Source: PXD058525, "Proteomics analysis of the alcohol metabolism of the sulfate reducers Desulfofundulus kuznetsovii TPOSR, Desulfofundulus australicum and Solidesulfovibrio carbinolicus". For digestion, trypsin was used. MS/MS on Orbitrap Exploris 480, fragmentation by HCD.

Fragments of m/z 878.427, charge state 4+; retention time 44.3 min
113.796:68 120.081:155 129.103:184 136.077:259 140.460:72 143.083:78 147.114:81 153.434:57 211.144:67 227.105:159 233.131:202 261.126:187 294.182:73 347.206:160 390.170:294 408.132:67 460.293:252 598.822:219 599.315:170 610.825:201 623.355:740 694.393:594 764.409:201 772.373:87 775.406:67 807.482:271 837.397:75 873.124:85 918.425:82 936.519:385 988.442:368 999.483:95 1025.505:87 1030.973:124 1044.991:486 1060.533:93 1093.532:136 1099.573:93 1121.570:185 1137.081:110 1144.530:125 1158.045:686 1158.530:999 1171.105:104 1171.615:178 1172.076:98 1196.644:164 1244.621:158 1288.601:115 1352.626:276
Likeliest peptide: AALDLDVYEGDRHDFEELPEPYELAYLTAR (90%)
Modified residues: none | Molecular formula: C158H232N38O53 | Intensity explained: 64% | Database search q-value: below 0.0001 | Protein match: Exonuclease V subunit alpha (C3Y92_18995, A0A4V0YRB4) | Position in protein: 47-76 | Residues the ladder does not order: L3-D6, V7-E17, T28-R30
Fragment assignments: 347.206 -> y3 +TAR | 460.293 -> y4 +L | 623.355 -> y5 +Y | 694.393 -> y6 +A | 807.482 -> y7 +L | 936.519 -> y8 +E | 1099.573 -> y9 +Y | 1196.644 -> y10 +P | 598.822 -> y10++ | 143.083 -> b2 +AA | 599.315 -> b6 | 988.442 -> b17++ | 1044.991 -> b18++ +L | 1093.532 -> b19++ +P | 1158.045 -> b20++ +E | 772.373 -> b20+++ | 1352.626 -> b23++ +PYE | 1144.530 -> b11-H2O | 211.144 -> internal-LP | 227.105 -> internal-PE | 233.131 -> internal-PY-CO | 261.126 -> internal-PY | 390.170 -> internal-EPY | 120.081 -> immonium F | 136.077 -> immonium Y